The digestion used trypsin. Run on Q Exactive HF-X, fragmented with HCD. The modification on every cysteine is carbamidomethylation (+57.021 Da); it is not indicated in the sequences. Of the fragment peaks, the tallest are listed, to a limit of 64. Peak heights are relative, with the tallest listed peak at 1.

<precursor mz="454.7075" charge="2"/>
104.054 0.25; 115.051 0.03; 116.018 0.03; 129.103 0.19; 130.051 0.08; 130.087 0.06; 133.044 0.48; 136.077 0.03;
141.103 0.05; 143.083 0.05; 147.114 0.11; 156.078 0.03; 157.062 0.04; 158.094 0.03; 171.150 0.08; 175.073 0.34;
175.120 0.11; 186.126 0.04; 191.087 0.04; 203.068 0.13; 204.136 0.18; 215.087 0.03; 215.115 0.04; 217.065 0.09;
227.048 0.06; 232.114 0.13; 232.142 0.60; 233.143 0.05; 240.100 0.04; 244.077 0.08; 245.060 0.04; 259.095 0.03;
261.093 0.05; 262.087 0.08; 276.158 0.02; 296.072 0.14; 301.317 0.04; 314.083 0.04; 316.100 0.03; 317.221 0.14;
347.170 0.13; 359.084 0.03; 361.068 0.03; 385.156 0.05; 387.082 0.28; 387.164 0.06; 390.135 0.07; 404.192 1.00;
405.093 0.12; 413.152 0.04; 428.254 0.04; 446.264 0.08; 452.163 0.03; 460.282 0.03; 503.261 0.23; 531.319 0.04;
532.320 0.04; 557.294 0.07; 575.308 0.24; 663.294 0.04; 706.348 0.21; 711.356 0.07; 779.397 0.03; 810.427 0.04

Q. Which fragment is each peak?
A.
y1+	147.11
y2+	204.14
y3+	317.22
y4+	446.26
y5+	575.31
y6+	706.35
b2+	203.07
y1-H2O+	129.10
y1-NH3+	130.09
y2-H2O+	186.13
y4-H2O+	428.25
y5-H2O+	557.29
b3-H2O+	316.10
a2+	175.07
internal-MEE	390.14
imm(M)	104.05

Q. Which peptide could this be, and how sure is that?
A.
* DSMEELGK - confident

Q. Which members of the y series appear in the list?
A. y1, y2, y3, y4, y5 and y6.

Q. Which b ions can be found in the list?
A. b2.

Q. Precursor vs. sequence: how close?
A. Against the calculated m/z of 454.7051, the error is +5.2 ppm.